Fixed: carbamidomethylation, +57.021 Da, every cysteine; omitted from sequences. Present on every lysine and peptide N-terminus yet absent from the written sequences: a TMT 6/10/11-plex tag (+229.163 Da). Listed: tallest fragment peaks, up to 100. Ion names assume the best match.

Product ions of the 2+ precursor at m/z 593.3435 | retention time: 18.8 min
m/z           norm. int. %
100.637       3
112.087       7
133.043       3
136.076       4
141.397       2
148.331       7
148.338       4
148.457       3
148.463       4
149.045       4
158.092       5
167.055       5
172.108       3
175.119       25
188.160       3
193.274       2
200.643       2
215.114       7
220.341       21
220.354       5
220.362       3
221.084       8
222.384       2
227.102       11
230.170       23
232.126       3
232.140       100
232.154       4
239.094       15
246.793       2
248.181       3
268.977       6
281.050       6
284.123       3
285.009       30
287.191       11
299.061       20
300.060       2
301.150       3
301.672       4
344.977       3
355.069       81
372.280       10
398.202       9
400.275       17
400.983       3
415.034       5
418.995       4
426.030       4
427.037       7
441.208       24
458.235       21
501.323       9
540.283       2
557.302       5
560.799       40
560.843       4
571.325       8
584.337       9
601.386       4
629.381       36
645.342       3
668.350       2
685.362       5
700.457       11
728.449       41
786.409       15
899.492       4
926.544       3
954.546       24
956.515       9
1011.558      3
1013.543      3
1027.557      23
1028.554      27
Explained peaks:
175.119: y1
232.140: y2
458.235: y4
557.302: y5
685.362: y6
786.409: y7
899.492: y8
287.191: b1
400.275: b2
501.323: b3
629.381: b4
728.449: b5
954.546: b7
1011.558: b8
158.092: y1-NH3
215.114: y2-NH3
441.208: y4-NH3
372.280: a2
601.386: a4
700.457: a5
926.544: a7
584.337: parent-H2O 2+
227.102: internal PE
284.123: internal PEG
112.087: imm(R-NH3)
230.170: cleaved tag
Plausible peptides:
  GITQVPEGR [firm, 99%]
Modified residues: only the fixed ones | Molecular formula: C48[13C]4H89N14[15N]O16 | Mass error: +0.7 ppm | Explained intensity: 51% | Bond coverage: 7 of 8 | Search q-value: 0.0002 | Protein: ABC transporter ATP-binding protein (DQK91_13005, A0A6P1ZEP0) | Location: 77-85 | Observed mass: 1184.672 Da | Residues whose order the peaks leave open: P6-E7

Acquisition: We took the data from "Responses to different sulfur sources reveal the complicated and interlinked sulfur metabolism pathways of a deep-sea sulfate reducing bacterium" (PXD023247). Taxon: Oceanidesulfovibrio marinus. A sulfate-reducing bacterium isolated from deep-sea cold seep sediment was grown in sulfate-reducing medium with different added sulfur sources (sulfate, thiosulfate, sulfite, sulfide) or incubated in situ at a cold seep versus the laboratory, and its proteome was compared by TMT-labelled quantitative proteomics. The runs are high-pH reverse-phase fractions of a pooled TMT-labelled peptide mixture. The sample: run type: fraction series; strain: CS1; material: cells. The protease here was trypsin. Peptides were fragmented with HCD and the spectra were recorded on Q Exactive Plus.